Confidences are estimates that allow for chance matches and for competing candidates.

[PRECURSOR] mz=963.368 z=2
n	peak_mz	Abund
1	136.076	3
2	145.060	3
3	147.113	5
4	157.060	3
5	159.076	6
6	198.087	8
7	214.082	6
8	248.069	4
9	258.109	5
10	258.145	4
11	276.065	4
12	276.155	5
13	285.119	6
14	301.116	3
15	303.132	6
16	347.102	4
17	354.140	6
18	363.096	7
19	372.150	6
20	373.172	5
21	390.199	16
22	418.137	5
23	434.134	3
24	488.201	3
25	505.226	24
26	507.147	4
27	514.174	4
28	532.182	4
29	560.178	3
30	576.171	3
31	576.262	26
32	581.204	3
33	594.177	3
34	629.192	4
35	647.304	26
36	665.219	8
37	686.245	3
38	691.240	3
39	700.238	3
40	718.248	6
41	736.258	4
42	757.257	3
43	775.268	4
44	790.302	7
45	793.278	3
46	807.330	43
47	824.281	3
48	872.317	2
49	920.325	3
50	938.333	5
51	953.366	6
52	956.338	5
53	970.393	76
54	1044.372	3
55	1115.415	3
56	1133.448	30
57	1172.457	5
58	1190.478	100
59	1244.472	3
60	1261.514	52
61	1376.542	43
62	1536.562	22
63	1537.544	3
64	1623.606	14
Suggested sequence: ASGSSC[Carbamidomethyl]DAGYYC[Carbamidomethyl]AADNEK (0.99)
Mods: carbamidomethylation on C6 and carbamidomethylation on C12
Formula: C76H112N22O33S2
Theoretical neutral mass: 1924.7204 Da
Share of listed intensity explained: 87%
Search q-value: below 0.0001
From protein: Prp 4 CRoW domain-containing protein (SMACR_01663, A0A8S9A4M7)
Taxon: Sordaria macrospora
Neutral mass: 1924.721 Da
Peptide ends: one end was not made by the enzyme
Stretches of unproven order: A1-S2, G3-S4, S5-C6
Peak identities: {"y10": 1190.478, "y8": 970.393, "y11": 1261.514, "y7": 807.330, "y12": 1376.542, "y9": 1133.448, "y5": 576.262, "y6": 647.304, "y4": 505.226, "y3": 390.199, "y14": 1623.606, "b3-H2O": 198.087, "b7": 665.219, "y7-NH3": 790.302, "SC[Carbamidomethyl]D internal": 363.096, "y8-NH3": 953.366, "b5-H2O": 372.150, "b2": 159.076, "b8-H2O": 718.248, "b4": 303.132, "b4-H2O": 285.119, "AAD internal": 258.109, "y2": 276.155, "y10-H2O": 1172.457, "b10-H2O": 938.333, "y3-NH3": 373.172, "b10": 956.338, "C[Carbamidomethyl]AAD internal": 418.137, "y1": 147.113, "C[Carbamidomethyl]DA internal": 347.102, "b9-H2O": 775.268, "C[Carbamidomethyl]D internal": 276.065, "SC[Carbamidomethyl] internal": 248.069, "y2-H2O": 258.145, "b6-H2O": 532.182, "b8": 736.258, "Imm-Y": 136.076, "SC[Carbamidomethyl]DA internal": 434.134, "b9": 793.278, "ADN internal": 301.116, "y4-NH3": 488.201, "SG internal": 145.060}

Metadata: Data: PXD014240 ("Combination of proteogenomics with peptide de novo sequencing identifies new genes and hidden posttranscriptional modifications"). The sample analysed here came from Sordaria macrospora. enzyme=trypsin.